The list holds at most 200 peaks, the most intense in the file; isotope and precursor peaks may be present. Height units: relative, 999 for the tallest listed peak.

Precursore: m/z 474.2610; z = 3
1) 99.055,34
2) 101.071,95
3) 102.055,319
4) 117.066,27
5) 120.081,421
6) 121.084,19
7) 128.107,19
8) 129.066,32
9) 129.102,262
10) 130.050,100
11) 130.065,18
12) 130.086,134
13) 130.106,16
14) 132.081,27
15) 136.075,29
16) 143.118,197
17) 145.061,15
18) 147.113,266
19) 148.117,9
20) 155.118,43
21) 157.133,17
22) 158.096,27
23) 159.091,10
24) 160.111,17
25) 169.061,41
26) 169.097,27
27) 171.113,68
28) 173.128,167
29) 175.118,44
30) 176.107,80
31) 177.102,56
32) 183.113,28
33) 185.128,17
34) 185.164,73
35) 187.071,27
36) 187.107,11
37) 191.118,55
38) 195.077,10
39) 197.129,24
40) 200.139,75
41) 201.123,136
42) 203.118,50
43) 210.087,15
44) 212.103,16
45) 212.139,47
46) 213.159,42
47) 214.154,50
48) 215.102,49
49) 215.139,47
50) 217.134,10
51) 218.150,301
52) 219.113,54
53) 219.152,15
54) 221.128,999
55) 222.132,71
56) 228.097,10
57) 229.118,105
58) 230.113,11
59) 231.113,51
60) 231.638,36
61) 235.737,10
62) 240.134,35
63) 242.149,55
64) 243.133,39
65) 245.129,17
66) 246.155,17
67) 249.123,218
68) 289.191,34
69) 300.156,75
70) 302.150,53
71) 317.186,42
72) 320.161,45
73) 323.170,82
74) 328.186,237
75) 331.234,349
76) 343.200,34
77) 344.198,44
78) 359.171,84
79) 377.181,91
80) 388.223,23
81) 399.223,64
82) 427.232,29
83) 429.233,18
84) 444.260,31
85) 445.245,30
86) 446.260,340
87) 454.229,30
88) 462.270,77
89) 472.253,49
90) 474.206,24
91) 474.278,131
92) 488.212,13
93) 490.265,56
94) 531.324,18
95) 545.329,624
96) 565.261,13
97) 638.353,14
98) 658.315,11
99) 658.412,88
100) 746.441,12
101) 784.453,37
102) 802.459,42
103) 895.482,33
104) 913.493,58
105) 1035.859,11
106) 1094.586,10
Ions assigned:
147.11: y1
218.15: y2
331.23: y3
446.26: y4
545.33: y5
658.41: y6
802.46: y8
249.12: b2
320.16: b3
377.18: b4
490.27: b5
129.10: y1-H2O
130.09: y1-NH3
200.14: y2-H2O
201.12: y2-NH3
429.23: y4-NH3
784.45: y8-H2O
913.49: y9-H2O
231.11: b2-H2O
302.15: b3-H2O
359.17: b4-H2O
472.25: b5-H2O
658.32: b7-H2O
221.13: a2
462.27: a5
101.07: internal AG-CO
117.07: internal GS-CO
129.07: internal AG
143.12: internal GI-CO
145.06: internal GS
157.13: internal LA-CO
169.06: internal EG-H2O
171.11: internal GI
185.13: internal LA
185.16: internal IV-CO
187.07: internal EG
187.11: internal VD-CO
191.12: internal FA-CO
213.16: internal IV
215.10: internal VD
215.14: internal IE-CO
219.11: internal FA
229.12: internal DL
242.15: internal AGI
243.13: internal IE
300.16: internal GIE
328.19: internal IVD
399.22: internal VDLA
102.06: imm(E)
120.08: imm(F)
121.08: imm(F) isotope
148.12: y1 isotope
219.15: y2 isotope
222.13: a2 isotope
Peptide: TFAGIEGSIVDLAK
Reliability: 0.99
Other contenders: n/a
PTMs: none
Calculated monoisotopic mass: 1419.7609 Da
Precursor error: +0.2 ppm
Intensity explained: 79%
Source protein: Dihydrolipoyllysine-residue succinyltransferase component of 2-oxoglutarate dehydrogenase complex (sucB, A0A0B6AH74)
Location: 316-329
Protein's organism: Priestia megaterium

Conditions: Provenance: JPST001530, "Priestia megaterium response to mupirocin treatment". The sample comes from Priestia megaterium NBRC 15308 = ATCC 14581. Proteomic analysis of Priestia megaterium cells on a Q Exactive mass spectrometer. Experimental condition: strain: NBRC 15308 (ATCC 14581). Proteins were subjected to digestion with trypsin. MS instrument: Q Exactive.